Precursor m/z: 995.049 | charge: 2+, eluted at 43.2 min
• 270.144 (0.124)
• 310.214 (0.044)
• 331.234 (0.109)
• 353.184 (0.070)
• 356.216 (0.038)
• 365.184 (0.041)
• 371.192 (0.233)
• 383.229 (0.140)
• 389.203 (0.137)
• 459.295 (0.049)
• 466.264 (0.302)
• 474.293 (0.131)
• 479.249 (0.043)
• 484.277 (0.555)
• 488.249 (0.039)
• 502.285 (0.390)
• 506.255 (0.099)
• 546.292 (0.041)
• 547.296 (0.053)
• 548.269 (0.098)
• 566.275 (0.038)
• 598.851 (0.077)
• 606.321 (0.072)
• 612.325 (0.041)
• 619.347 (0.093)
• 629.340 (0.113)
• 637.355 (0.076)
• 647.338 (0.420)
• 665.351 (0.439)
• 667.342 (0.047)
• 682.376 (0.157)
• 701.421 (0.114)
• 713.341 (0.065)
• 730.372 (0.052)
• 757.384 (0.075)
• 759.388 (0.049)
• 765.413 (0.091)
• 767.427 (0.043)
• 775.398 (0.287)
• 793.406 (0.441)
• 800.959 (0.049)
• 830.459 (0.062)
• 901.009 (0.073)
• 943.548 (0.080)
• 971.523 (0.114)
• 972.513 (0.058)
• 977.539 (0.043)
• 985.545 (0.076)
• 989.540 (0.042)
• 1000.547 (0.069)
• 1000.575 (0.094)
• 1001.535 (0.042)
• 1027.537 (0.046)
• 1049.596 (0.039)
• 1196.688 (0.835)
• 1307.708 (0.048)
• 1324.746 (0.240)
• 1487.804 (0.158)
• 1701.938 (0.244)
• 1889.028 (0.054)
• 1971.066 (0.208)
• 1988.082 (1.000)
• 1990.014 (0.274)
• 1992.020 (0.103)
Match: TSVTLYQPVGLEELQAIK
Match probability: 99%
Bonds covered: 12 of 17
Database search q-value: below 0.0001
Source protein: ADP-ribosylglycohydrolase (CCNA_01939, A0A0H3C947)
Organism: Caulobacter vibrioides
Measured neutral mass: 1988.083 Da
Residues the ladder does not order: T1-S2, P8-V9, E13-L14, A16-K18
Assigned peaks:
| m/z | ion |
|---|---|
| 331.234 | y3 |
| 459.295 | y4 |
| 701.421 | y6 |
| 830.459 | y7 |
| 943.548 | y8 |
| 1000.575 | y9 |
| 1196.688 | y11 |
| 598.851 | y11(2+) |
| 1324.746 | y12 |
| 1487.804 | y13 |
| 800.959 | y14(2+) |
| 1701.938 | y15 |
| 901.009 | y16(2+) |
| 389.203 | b4 |
| 502.285 | b5 |
| 665.351 | b6 |
| 793.406 | b7 |
| 989.540 | b9 |
| 1307.708 | y12-NH3 |
| 270.144 | b3-H2O |
| 371.192 | b4-H2O |
| 484.277 | b5-H2O |
| 647.338 | b6-H2O |
| 775.398 | b7-H2O |
| 971.523 | b9-H2O |
| 972.513 | b9-NH3 |
| 474.293 | a5 |
| 637.355 | a6 |
| 765.413 | a7 |
| 488.249 | int YQPV |

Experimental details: Sampled organism(s): Caulobacter vibrioides NA1000. The sample: strain: NA1000; material: whole cells. For digestion, trypsin was used. The experiment used timsTOF Pro as its mass spectrometer.